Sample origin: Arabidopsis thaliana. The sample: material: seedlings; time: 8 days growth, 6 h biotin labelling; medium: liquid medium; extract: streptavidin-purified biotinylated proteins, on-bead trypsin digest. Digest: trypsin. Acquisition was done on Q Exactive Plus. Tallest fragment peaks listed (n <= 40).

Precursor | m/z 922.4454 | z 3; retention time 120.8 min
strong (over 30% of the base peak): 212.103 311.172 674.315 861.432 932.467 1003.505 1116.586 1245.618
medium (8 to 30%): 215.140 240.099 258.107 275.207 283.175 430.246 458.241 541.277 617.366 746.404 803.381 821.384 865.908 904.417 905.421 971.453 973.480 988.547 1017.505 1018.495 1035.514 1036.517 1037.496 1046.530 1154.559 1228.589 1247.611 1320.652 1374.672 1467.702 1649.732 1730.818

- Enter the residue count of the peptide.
  It contains 25 residues.

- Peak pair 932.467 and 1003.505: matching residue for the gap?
  The gap comes to 71.038. The residue that fits is alanine (A), residue mass 71.037.

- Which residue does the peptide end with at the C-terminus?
  Lysine [K].

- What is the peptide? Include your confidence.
  * PNVFTDFTLGGNQEEIAADEENVKK (high)

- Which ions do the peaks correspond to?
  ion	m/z
y2	275.207
y5	617.366
y6	746.404
y7	861.432
y8	932.467
y9	1003.505
y10	1116.586
y11	1245.618
y12	1374.672
y16	1730.818
y16^2+	865.908
y21^2+	1154.559
b2	212.103
b3	311.172
b4	458.241
b6	674.315
b7	821.384
b9	1035.514
b15	1649.732
y19-H2O^2+	1037.496
b5-H2O	541.277
b7-H2O	803.381
b8-H2O	904.417
b9-H2O	1017.505
b9-NH3	1018.495
a3	283.175
a4	430.246
TL internal	215.140
QE-H2O internal	240.099
QE internal	258.107
b9 iso1	1036.517

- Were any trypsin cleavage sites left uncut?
  1 found, after K24.

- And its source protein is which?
  Clustered mitochondria protein (FMT, F4J5S1), residues 768 to 792 (not unique: other genes encoding it, 5).

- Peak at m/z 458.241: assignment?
  At m/z 458.241 the ion is b4, which denotes the first 4 residues (PNVF), charge 1+.

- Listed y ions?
  y2, y5, y6, y7, y8, y9, y10, y11, y12, y16 and y21.